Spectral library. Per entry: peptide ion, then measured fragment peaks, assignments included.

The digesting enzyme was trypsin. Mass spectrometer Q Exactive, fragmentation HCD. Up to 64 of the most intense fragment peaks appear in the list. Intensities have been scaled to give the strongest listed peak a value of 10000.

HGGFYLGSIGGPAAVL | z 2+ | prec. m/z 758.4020
183.113[669] (internal SI-H2O)
183.149[660]
185.165[1186]
195.089[651] (b2)
197.128[980]
201.124[1329] (internal SI)
212.103[1878] (internal GGP)
213.160[2160] (y2-H2O)
215.140[1045]
226.120[2256] (internal GPA)
228.135[1182] (internal IGG)
229.118[1017]
231.171[1084] (y2)
240.134[2321] (internal PAA)
255.147[1265]
260.197[1381]
272.175[1408]
283.141[1280] (internal GGPA)
299.140[7763]
300.173[1837]
311.210[631]
326.245[669]
327.134[4105]
354.178[1827]
371.183[1101] (a4)
371.228[872] (internal LGSI)
398.172[1222]
399.178[1816] (b4)
401.187[965] (b8-H2O²⁺)
443.733[1031]
457.730[1620] (b9-H2O²⁺)
495.246[2095] (b10²⁺)
534.246[1607] (a5)
562.243[3720] (b5)
572.288[1595] (b12²⁺)
622.247[1017]
647.331[1783] (a6)
675.327[4189] (b6)
714.339[648] (b7-H2O)
715.407[1245]
732.350[2258] (b7)
748.952[1286]
749.713[643]
756.320[628]
770.363[1150]
801.366[4719] (b8-H2O)
819.380[5419] (b8)
886.447[1044]
888.451[1198]
914.456[3188] (b9-H2O)
915.443[637]
932.457[2131] (b9)
971.477[2031] (b10-H2O)
989.483[2813] (b10)
1003.482[1213]
1018.513[631] (a11)
1028.487[2604] (b11-H2O)
1046.505[10000] (b11)
1125.494[2483]
1187.605[2375]
1214.594[1835] (b13)
1254.550[1298]
1257.636[1123] (a14)
1285.641[1241] (b14)
Certainty: 0.99

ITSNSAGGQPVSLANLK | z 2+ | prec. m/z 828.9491
184.072[340] (internal SN-H2O)
185.055[354]
186.088[989] (internal GQ)
187.071[350]
187.144[2299] (a2)
197.129[2966] (b2-H2O)
200.140[639]
201.123[675] (internal SL)
202.082[2407] (internal SN)
209.105[478]
215.139[2023] (b2)
226.120[412] (internal QP)
235.120[488]
243.108[681] (internal GGQ)
244.092[347]
249.124[487]
250.092[387]
253.093[2307]
254.150[410]
260.197[2029] (y2)
266.150[910]
271.104[1670] (internal SNS-H2O)
283.141[451] (internal GQP)
284.161[2998] (b3-H2O)
289.115[448] (internal SNS)
299.172[463] (internal LAN)
300.161[402]
301.186[718]
303.130[471] (internal TSN)
314.141[461]
315.131[606]
318.145[1595]
324.131[1554]
351.241[459]
353.182[417]
357.214[992] (y3-NH3)
368.193[459]
372.154[590]
372.224[933]
374.240[3008] (y3)
380.156[530]
386.205[437] (internal SLAN)
416.178[500]
437.213[1685]
443.188[725]
444.173[481]
445.277[3784] (y4)
450.271[645]
468.281[839] (internal PVSLA)
481.275[619]
499.289[446]
503.241[524]
524.243[698]
558.361[2181] (y5)
564.305[536]
577.874[493]
582.325[2095] (internal PVSLAN)
645.394[5229] (y6)
695.409[1689]
841.514[10000] (y8)
1026.594[726] (y10)
1042.520[571]
1083.619[3716] (y11)
1154.656[1556] (y12)
Certainty: 0.99